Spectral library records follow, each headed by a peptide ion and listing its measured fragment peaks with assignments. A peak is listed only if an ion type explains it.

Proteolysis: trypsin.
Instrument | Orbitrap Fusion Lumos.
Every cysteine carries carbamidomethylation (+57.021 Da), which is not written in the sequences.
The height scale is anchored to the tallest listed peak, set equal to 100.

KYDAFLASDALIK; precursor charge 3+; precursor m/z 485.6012
129.100 28 y1-H2O
136.076 14 Imm-Y
147.113 26 y1
260.197 31 y2
274.103 42 int ASD
345.142 21 int ASDA
387.187 33 int LASD
389.185 11 b3-H2O
407.191 15 b3
444.318 23 y4
478.225 33 b4
597.302 28 a5
625.296 76 b5
646.376 71 y6
717.412 100 y7
738.374 24 b6
P(correct): 99%